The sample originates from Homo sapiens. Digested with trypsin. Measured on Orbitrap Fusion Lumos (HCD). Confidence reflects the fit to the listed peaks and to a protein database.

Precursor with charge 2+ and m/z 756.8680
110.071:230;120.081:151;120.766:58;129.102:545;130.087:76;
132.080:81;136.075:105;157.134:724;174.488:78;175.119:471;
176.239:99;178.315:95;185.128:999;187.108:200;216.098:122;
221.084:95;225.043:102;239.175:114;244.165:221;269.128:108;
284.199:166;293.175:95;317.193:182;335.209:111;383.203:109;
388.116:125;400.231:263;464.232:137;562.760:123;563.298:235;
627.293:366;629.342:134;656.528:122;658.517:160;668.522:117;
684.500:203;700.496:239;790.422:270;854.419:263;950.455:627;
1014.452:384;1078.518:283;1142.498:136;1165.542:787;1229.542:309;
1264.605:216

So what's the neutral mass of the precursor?
From (m/z − 1.00728) × 2 we get 1511.721 Da.

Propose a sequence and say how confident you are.
ALVSQC(cam)NLYM(ox)AAR
Confidence: 99%

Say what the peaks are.
136.08  imm Y
157.13  a2
175.12  y1
185.13  b2
284.20  b3
317.19  y3
400.23  y4-CH4SO
464.23  y4
627.29  y5
790.42  y7-CH4SO
854.42  y7
950.46  y8-CH4SO
1014.45  y8
1142.50  y9
1165.54  y10-CH4SO
1229.54  y10
1264.61  y11-CH4SO

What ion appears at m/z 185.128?
The annotation at m/z 185.128 is b2, which stands for the first 2 residues (AL), charge 1+.

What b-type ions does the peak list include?
b2 and b3.